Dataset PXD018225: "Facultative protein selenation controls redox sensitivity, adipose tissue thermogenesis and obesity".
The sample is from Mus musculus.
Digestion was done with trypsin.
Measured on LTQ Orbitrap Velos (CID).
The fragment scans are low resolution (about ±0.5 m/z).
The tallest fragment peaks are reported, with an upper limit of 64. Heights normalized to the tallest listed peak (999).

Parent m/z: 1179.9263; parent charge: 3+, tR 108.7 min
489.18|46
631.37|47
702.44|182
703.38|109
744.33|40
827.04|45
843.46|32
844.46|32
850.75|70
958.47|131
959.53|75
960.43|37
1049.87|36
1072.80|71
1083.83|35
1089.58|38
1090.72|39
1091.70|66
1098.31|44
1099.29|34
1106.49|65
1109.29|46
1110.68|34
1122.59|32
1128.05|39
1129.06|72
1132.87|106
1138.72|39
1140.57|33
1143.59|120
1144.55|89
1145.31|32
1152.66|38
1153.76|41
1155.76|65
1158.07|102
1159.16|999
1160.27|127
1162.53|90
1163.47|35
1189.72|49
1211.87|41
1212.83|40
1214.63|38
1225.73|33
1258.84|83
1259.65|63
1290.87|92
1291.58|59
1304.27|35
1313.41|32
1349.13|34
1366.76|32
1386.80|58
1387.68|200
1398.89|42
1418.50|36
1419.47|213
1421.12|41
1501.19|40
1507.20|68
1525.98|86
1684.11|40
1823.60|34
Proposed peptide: (+229.16)-SGDAAIVDMVPGK(+229.16)PM(+15.99)C(+125.05)VESFSDYPPLGR (0.80); else (+229.16)-SGDAAIVDM(+15.99)VPGK(+229.16)PMC(+125.05)VESFSDYPPLGR (0.05)
Protein: Elongation factor 1-alpha 1 (Eef1a1, P10126)
Position in protein: 396-423
Observed mass: 3536.757 Da
Matched peaks for the leading candidate:
- 489.18: b3
- 631.37: b5
- 702.44: y6
- 703.38: y6 isotope
- 744.33: b6
- 843.46: b7
- 958.47: b8
- 959.53: b8 isotope
- 1089.58: b9
- 1138.72: y10
- 1290.87: y20^2+
- 1366.76: y12